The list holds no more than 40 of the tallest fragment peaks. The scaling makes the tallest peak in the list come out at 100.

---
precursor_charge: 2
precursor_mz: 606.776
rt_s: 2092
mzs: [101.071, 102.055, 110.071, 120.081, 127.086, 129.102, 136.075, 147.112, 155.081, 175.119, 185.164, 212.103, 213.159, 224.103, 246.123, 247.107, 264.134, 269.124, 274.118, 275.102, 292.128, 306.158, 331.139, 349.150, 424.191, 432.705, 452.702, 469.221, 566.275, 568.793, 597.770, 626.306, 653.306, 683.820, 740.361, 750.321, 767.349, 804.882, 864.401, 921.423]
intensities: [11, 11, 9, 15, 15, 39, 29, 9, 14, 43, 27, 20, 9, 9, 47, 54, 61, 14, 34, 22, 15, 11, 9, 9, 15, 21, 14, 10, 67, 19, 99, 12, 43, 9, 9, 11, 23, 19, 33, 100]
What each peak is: 921.423 y8, 597.770 prec-18^2+, 566.275 y4, 264.134 a2, 175.119 y1, 653.306 y5, 274.118 b2-18, 864.401 y7, 136.075 immonium Y, 767.349 y6, 275.102 b2-17, 432.705 y7^2+, 212.103 int PN, 292.128 b2, 127.086 int GP-28, 424.191 y7-17^2+, 452.702 y8-17^2+, 269.124 int GPN, 155.081 int GP, 750.321 y6-17, 101.071 a1, 306.158 y2, 469.221 y3, 349.150 b3, 331.139 b3-18
Best hit: QYGPNSPYMR (prob. 0.99)
Elemental formula: C53H77N15O16S
Theoretical neutral mass: 1211.5393 Da
Matched intensity: 71%
Measured neutral mass: 1211.537 Da
Order not fixed by the main ion series: Q1-Y2

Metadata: organism=Homo sapiens. Experimental condition: method: strong cation exchange fractionation; extract: strong cation exchange peptide fraction; fraction: SCX fraction 5. Protein cleavage by trypsin. Fragmented by HCD.